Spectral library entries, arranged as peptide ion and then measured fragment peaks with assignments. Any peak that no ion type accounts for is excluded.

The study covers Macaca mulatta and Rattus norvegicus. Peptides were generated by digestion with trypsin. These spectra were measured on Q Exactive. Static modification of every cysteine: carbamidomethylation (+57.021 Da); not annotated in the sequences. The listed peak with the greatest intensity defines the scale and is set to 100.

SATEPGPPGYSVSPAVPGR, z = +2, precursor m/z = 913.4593
127.086	3	PG-CO internal
131.081	5	a2
155.081	15	PG internal
159.076	7	b2
175.119	11	y1
213.086	8	TE-H2O internal
231.097	6	TE internal
242.113	17	b3-H2O
252.134	4	PGP internal
260.124	11	b3
312.166	5	y3-NH3
329.192	100	y3
371.155	12	b4-H2O
389.166	4	b4
406.209	2	PGPPG internal
415.197	3	PPGY internal
428.262	5	y4
525.230	3	b6-H2O
569.269	8	PGPPGY internal
593.811	5	y12 2+
596.351	24	y6
642.339	59	y13 2+
670.850	2	y14 2+
683.382	22	y7
719.376	34	y15 2+
782.452	8	y8
869.484	26	y9
1032.539	7	y10
1089.575	10	y11
1186.621	35	y12
1283.673	17	y13
1340.695	17	y14
1437.745	52	y15
How sure: secure

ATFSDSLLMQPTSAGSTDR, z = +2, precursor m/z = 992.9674
175.119	24	y1
302.147	5	b3-H2O
535.246	7	y5
606.284	6	y6
704.319	7	b7-H2O
817.405	5	b8-H2O
891.415	100	y9
1002.456	15	y10-NH3
1019.472	49	y10
1150.514	72	y11
1263.590	46	y12
1361.636	6	b13-H2O
1376.682	9	y13
1463.717	6	y14
How sure: secure